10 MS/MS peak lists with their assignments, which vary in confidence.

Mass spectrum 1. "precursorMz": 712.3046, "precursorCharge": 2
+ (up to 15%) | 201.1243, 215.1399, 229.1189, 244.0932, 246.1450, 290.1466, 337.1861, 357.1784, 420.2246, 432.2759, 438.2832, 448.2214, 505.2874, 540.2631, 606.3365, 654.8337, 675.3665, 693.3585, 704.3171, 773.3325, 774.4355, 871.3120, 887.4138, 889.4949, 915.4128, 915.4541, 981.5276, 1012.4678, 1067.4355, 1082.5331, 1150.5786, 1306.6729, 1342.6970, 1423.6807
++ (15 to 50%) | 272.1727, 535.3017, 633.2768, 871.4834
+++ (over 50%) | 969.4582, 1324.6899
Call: LDQPVS(ph)APPS(ph)PR - very strong, 99%
Explained intensity: 43%; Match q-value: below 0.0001; Species: Homo sapiens
Annotation:
a2	201.1243
b2	229.1189
DQ internal	244.0932
y2	272.1727
b3	357.1784
y5-H3PO4	535.3017
y6-H3PO4	606.3365
y5	633.2768
b7-H3PO4	693.3585
y6	704.3171
b7-H2O	773.3325
y7	871.3120
y9-H3PO4	969.4582
y9	1067.4355

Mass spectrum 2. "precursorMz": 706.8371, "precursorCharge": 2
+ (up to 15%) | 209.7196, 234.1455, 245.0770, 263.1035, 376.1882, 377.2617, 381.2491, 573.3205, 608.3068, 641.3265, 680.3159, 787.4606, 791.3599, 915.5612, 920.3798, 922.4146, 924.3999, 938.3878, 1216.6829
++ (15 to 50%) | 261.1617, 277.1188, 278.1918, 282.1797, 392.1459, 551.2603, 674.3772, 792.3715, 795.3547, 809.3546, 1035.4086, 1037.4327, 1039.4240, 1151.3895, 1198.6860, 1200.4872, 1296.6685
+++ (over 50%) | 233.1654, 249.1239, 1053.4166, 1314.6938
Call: NS(ph)SEKLPTELSK - weak, 60%; else NSS(ph)EKLPTELSK - very weak, 30%
Species: Homo sapiens
Annotation, taking the likeliest candidate:
y2	234.1455
b6-H3PO4	641.3265
y6	674.3772
y7	787.4606
y8	915.5612
b8-NH3	920.3798

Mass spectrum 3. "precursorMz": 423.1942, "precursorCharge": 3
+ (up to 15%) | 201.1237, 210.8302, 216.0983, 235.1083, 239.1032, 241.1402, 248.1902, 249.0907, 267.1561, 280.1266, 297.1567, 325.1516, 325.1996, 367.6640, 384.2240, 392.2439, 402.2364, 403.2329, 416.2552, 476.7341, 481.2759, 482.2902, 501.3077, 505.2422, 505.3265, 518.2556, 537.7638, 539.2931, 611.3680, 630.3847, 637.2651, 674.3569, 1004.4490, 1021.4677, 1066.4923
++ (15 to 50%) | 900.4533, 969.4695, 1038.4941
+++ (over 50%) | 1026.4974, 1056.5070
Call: LSS(ph)PERDVER - very strong, 99%
Explained intensity: 47%; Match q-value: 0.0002; Species: Homo sapiens
Annotation:
b2	201.1237
y3	403.2329
y4	518.2556
y5	674.3569
y7	900.4533
y8-H3PO4	969.4695
y9-H3PO4	1056.5070

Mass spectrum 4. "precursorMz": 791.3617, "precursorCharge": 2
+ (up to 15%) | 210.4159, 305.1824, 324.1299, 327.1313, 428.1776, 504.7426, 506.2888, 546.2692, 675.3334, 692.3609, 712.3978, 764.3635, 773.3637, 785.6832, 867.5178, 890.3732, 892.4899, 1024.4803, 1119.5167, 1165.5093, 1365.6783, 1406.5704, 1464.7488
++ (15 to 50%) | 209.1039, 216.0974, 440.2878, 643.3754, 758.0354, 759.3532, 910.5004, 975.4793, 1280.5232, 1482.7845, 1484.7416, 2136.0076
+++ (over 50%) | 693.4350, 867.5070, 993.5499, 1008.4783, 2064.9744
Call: NTETQPTS(ph)PQLGTK - strong, 85%; else another sequence or form - very weak, 15%
Explained intensity: 20%; Species: Homo sapiens
Annotation:
b2	216.0974
y3	305.1824
b3-H2O	327.1313
b4-H2O	428.1776
y9++	504.7426
y6	643.3754
y7-H3PO4	712.3978
y9-H3PO4	910.5004
y9	1008.4783
y10-NH3	1119.5167

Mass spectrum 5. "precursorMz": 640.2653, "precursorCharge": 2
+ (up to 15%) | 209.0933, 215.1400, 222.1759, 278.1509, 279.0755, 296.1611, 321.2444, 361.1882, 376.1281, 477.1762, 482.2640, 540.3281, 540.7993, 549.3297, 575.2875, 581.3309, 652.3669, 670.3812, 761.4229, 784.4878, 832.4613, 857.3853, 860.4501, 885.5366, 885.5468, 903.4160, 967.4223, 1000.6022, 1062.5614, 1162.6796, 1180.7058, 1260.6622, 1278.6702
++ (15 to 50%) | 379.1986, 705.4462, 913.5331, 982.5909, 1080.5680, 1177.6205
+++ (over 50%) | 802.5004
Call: TLS(ph)SSSM(ox)DLSR - very weak, 15%; else TLSSSSM(ox)DLS(ph)R - very weak, 15%; else TLSSS(ph)SM(ox)DLSR - very weak, 10%; else TLSS(ph)SSM(ox)DLSR - very weak, 10%; else another sequence or form - weak, 50%
Annotation, taking the likeliest candidate:
b2	215.1400
y9-H3PO4	967.4223

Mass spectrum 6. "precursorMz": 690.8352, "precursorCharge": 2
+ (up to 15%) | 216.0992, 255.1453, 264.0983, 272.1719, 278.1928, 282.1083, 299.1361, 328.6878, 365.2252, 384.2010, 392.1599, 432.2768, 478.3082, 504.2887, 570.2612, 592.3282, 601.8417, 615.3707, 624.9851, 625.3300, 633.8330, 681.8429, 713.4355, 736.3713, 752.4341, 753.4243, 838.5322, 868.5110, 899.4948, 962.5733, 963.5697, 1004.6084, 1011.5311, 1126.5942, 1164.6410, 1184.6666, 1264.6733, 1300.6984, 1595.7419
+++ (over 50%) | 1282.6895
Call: RSAS(ph)ADNLTLPR - weak, 55%; else RS(ph)ASADNLTLPR - very weak, 35%
Species: Homo sapiens
Annotation, taking the likeliest candidate:
y2-NH3	255.1453
y2	272.1719
b4-H3PO4	384.2010
b6-H3PO4	570.2612
prec-H2O++	681.8429
y6	713.4355
y8	899.4948
b10-H3PO4	1011.5311
y11-H3PO4	1126.5942

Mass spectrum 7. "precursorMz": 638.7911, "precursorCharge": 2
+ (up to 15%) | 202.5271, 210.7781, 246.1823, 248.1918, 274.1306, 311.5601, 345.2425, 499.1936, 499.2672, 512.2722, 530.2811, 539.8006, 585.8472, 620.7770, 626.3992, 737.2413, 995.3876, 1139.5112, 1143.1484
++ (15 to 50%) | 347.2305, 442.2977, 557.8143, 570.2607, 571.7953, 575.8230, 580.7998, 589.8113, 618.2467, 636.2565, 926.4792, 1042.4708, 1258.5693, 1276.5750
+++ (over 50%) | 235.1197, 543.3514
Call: HPGC(cam)TT(ph)PVTVK - strong, 85%; else HPGC(cam)T(ph)TPVTVK - very weak, 10%
Explained intensity: 43%; Species: Homo sapiens
Annotation, taking the likeliest candidate:
b2	235.1197
y2	246.1823
b3-H2O	274.1306
y3	347.2305
y5	543.3514
y10++	570.2607
b6-H3PO4	636.2565
y9	1042.4708
y10	1139.5112
prec	1276.5750

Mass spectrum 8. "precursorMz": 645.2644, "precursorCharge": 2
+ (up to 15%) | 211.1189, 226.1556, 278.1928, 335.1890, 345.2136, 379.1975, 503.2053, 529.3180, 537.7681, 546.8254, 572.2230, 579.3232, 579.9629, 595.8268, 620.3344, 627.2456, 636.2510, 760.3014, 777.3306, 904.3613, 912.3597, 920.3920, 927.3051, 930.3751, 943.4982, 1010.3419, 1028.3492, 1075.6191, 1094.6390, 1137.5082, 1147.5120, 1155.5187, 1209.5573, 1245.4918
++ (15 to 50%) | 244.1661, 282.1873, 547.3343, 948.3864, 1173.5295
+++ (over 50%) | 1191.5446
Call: ARC(cam)DS(ph)TSSTPK - strong, 85%; else ARC(cam)DST(ph)SSTPK - very weak, 5%; else ARC(cam)DSTS(ph)STPK - very weak, 5%
Explained intensity: 24%; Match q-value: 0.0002; Species: Homo sapiens
Annotation, taking the likeliest candidate:
b2-NH3	211.1189
y2-H2O	226.1556
y2	244.1661
y3	345.2136
b4	503.2053
b5-H3PO4	572.2230
y6	620.3344
prec-H2O++	636.2510
b7-H3PO4	760.3014
b8-H2O	927.3051
b9-H3PO4	948.3864
b9-H2O	1028.3492

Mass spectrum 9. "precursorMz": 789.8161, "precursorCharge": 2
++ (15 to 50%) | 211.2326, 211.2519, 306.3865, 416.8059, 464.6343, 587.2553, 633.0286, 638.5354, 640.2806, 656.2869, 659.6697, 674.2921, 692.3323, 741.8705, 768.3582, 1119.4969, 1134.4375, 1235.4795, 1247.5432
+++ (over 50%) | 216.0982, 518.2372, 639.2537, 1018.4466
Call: SQQTSFQSS(ph)PC(cam)NK - strong, 95%
Explained intensity: 37%; Species: Homo sapiens
Annotation:
b2	216.0982
y4	518.2372
y5-H3PO4	587.2553
y6-H3PO4	674.2921
y9	1134.4375
y10	1235.4795

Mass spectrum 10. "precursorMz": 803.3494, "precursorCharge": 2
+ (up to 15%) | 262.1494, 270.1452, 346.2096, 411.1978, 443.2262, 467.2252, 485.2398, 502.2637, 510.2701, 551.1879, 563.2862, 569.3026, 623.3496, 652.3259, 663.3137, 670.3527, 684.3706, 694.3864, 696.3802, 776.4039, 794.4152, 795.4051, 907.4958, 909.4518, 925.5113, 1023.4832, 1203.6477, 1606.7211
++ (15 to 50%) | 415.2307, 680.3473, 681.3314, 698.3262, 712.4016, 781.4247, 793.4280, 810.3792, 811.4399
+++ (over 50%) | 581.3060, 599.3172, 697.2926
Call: TSVS(ph)QNVIPSS(ph)AQK - very weak, 35%; else TS(ph)VSQNVIPSS(ph)AQK - very weak, 35%; else T(ph)SVSQNVIPSS(ph)AQK - very weak, 10%; else TSVS(ph)QNVIPS(ph)SAQK - very weak, 5%
Species: Homo sapiens
Annotation, taking the likeliest candidate:
b3-H2O	270.1452
y3	346.2096
y4-H3PO4	415.2307
b5-H3PO4	485.2398
y5-H3PO4	502.2637
PSS(ph)AQ internal	551.1879
y6-H3PO4	599.3172
y6	697.2926
y7-H3PO4	712.4016
y7	810.3792
b8-H3PO4	811.4399
y8	909.4518
y9-H3PO4	925.5113
y9	1023.4832

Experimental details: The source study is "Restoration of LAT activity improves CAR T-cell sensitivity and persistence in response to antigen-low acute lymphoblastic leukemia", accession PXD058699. Sample source (organism): Homo sapiens. The peptides come from proteins digested with trypsin. Instrument used: Q Exactive HF-X. Fragments with a clear isotope pattern were recalculated as singly charged ions.